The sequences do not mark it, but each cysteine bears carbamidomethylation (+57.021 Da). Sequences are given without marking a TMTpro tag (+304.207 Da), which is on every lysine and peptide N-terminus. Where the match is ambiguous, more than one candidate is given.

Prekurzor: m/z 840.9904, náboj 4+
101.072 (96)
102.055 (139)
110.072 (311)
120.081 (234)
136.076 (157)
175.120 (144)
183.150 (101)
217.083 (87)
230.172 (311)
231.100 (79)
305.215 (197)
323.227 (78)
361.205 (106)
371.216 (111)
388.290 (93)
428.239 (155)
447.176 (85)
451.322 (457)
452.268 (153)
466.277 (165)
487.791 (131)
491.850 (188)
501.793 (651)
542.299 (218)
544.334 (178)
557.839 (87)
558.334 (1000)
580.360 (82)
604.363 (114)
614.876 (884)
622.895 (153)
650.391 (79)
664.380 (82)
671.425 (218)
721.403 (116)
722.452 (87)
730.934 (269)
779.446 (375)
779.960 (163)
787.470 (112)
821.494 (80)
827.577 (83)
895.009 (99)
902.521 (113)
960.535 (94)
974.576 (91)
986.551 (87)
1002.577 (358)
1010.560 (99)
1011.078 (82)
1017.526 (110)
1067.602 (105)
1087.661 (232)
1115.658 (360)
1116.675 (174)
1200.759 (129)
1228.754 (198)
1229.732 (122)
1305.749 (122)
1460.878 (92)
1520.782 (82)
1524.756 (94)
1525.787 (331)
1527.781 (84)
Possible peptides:
* RMEPIAIIITDTEISEFDVKK - 99%
PTMs: only the fixed ones
Elemental formula: C133[13C]21H257N29[15N]6O44S
Calculated mass: 3359.9196 Da
Precursor mass error: +3.8 ppm
Explained intensity: 59%
Bonds covered: 12 of 20
Protein match: A-kinase anchor protein 5 (Akap5, D3YVF0)
Precursor neutral mass: 3359.932 Da
Residues whose order the peaks leave open: R1-E3, P4-I5, T10-D11, T12-E13, S15-E16, F17-D18, V19-K20
Peak labels:
101.072 (96) ?
102.055 (139) Imm-E
110.072 (311) ?
120.081 (234) Imm-F
136.076 (157) ?
175.120 (144) ?
183.150 (101) ?
217.083 (87) internal TD
230.172 (311) ?
231.100 (79) internal TE
305.215 (197) intact tag
323.227 (78) ?
361.205 (106) b3 2+
371.216 (111) ?
388.290 (93) ?
428.239 (155) ?
447.176 (85) internal TDTE
451.322 (457) y1
452.268 (153) ?
466.277 (165) b5 2+
487.791 (131) ?
491.850 (188) y3 2+
501.793 (651) b6 2+
542.299 (218) ?
544.334 (178) ?
557.839 (87) ?
558.334 (1000) b7 2+
580.360 (82) ?
604.363 (114) ?
614.876 (884) b8 2+
622.895 (153) y5 2+
650.391 (79) ?
664.380 (82) ?
671.425 (218) b9 2+
721.403 (116) b3
722.452 (87) ?
730.934 (269) y7 2+
779.446 (375) b11 2+
779.960 (163) ?
787.470 (112) y8 2+
821.494 (80) ?
827.577 (83) ?
895.009 (99) ?
902.521 (113) y10 2+
960.535 (94) ?
974.576 (91) a6
986.551 (87) ?
1002.577 (358) b6
1010.560 (99) y12 2+
1011.078 (82) ?
1017.526 (110) ?
1067.602 (105) ?
1087.661 (232) a7
1115.658 (360) b7
1116.675 (174) ?
1200.759 (129) ?
1228.754 (198) b8
1229.732 (122) ?
1305.749 (122) ?
1460.878 (92) y7
1520.782 (82) ?
1524.756 (94) ?
1525.787 (331) ?
1527.781 (84) ?

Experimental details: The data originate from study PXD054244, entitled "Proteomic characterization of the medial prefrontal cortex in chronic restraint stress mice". The sample was obtained from Mus musculus. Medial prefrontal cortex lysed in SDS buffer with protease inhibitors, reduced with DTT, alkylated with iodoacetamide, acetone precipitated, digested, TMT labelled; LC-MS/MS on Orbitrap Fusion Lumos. Conditions of this sample: material: medial prefrontal cortex. Cleavage enzyme: trypsin. The instrument was Orbitrap Fusion Lumos.